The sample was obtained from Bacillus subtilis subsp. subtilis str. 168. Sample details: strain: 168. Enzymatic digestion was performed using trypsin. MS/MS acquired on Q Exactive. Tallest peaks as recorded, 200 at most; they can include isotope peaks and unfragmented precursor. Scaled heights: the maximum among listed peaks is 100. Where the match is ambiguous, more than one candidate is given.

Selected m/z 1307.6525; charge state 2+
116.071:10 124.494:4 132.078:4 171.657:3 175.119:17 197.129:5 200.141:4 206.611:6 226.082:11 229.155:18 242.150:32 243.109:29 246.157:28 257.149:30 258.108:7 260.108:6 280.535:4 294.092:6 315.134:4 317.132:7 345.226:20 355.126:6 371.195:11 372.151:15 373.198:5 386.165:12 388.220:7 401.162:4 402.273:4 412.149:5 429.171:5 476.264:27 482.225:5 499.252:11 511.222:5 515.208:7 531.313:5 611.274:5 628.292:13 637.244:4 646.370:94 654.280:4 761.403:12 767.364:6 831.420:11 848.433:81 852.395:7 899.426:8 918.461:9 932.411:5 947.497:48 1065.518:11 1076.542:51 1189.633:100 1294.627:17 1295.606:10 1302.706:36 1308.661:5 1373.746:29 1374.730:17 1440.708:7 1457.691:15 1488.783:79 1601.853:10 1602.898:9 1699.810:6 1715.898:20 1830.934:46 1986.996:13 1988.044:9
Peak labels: y11 at 1189.633 | y6 at 646.370 | y8 at 848.433 | y14 at 1488.783 | y10 at 1076.542 | y9 at 947.497 | y17 at 1830.934 | y12 at 1302.706 | b2 at 257.149 | int. NQ at 243.109 | y13 at 1373.746 | y2 at 246.157 | y4 at 476.264 | y3 at 345.226 | y16 at 1715.898 | a2 at 229.155 | y1 at 175.119 | int. NQE at 372.151 | y19 at 1986.996 | b5 at 628.292 | y7 at 761.403 | int. E(me)NQ at 386.165 | b3 at 371.195 | b4 at 499.252 | y15 at 1601.853 | b8 at 899.426 | int. E(me)NQE at 515.208 | int. E(me)N at 258.108 | b7-NH3 at 767.364 | b5-NH3 at 611.274 | b4-NH3 at 482.225 | int. NQEG at 429.171
Candidate: IE(me)NQEGVDNIDAILEVSDGLMVAR, probability 0.90
Calculated mass: 2613.2956 Da | Mass error: -2.0 ppm | Explained intensity: 75% | Backbone bonds with an ion: 20 of 23 | Protein match: Pyruvate kinase (pyk, P80885) | Taxon: Bacillus subtilis | Measured neutral mass: 2613.290 Da